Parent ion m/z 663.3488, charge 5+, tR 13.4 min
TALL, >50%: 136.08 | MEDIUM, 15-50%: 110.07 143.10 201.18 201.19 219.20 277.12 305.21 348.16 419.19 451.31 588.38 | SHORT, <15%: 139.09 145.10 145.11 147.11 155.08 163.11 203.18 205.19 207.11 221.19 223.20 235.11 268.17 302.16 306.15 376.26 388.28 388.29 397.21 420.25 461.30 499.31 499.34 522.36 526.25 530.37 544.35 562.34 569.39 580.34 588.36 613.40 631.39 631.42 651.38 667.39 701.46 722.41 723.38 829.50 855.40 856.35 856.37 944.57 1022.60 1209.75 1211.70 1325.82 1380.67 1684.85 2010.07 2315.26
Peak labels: 110.07 = imm. H; 136.08 = imm. Y; 155.08 = internal PG; 207.11 = internal YA-CO; 235.11 = internal YA; 268.17 = internal PGL; 277.12 = b2; 305.21 = cleaved tag; 348.16 = b3; 397.21 = internal PGLE; 419.19 = b4; 451.31 = y1; 526.25 = internal PGLEE; 580.34 = y7++; 588.38 = y2; 651.38 = internal AM(ox)K(itraq8); 701.46 = y3; 722.41 = internal AAM(ox)K(itraq8); 829.50 = y4; 944.57 = y5; 1684.85 = y12; 2315.26 = y15
Candidate sequences:
* (ac)-AYAAM(ox)K(itraq8)PTK(itraq8)PGLEESQDQIHK(itraq8): secure, 98%
Modified residues: acetylation on the N-terminus, oxidation on M5, an iTRAQ 8-plex tag on K6, an iTRAQ 8-plex tag on K9 and an iTRAQ 8-plex tag on K21 | Molecular formula: C125[13C]21H238N37[15N]3O44S | Precursor error: -26.4 ppm | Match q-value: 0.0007 | Observed mass: 3311.708 Da | Stretches of unproven order: A1-Y2, M5-K6, P7-K9, P10-E14, S15-Q16

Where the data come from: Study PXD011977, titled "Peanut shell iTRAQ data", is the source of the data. Sample species: Arachis hypogaea. The sample: run type: fraction series; material: shell; extract: high-pH reversed-phase peptide fraction; itraq channels: mixed treatment conditions. Digestion of the proteins employed trypsin. Spectra from TripleTOF 5600.